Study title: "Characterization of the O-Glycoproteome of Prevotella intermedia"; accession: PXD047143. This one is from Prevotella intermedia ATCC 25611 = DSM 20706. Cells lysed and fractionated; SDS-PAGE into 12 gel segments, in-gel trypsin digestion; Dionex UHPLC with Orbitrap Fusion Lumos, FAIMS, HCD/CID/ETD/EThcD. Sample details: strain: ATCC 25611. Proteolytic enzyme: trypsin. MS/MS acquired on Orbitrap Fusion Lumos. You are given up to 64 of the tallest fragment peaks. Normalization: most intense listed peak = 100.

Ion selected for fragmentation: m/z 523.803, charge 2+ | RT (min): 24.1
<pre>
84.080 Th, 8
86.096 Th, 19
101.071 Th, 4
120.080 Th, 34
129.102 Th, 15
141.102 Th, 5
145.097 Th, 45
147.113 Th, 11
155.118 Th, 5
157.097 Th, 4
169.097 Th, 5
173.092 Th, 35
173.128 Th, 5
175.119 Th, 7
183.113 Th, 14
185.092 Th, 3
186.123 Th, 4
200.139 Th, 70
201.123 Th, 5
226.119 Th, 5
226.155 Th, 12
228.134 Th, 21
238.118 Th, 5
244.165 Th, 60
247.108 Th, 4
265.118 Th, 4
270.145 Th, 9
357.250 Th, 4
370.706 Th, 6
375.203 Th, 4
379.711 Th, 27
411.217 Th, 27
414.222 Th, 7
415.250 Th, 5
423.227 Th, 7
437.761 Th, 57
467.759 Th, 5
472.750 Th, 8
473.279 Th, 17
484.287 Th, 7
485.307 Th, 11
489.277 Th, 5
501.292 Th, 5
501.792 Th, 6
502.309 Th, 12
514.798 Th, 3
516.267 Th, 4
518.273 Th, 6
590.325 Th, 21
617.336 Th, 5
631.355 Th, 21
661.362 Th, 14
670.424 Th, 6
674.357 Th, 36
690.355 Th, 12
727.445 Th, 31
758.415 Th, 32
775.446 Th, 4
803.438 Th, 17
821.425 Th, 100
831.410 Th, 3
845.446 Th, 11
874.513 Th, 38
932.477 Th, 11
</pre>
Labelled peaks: 147.113 -> y1, 244.165 -> y2, 357.250 -> y3, 485.307 -> y5, 670.424 -> y6, 727.445 -> y7, 874.513 -> y8, 437.761 -> y8 2+, 473.279 -> y9 2+, 173.092 -> b2, 690.355 -> b7, 803.438 -> b8, 129.102 -> y1-H2O, 226.155 -> y2-H2O, 145.097 -> a2, 775.446 -> a8, 514.798 -> precursor-H2O 2+, 84.080 -> immonium K-NH3, 86.096 -> immonium L/I, 120.080 -> immonium F
Interpretation: TAFGK[+57.0215]GALPK [medium]
Precursor neutral mass: 1045.591 Da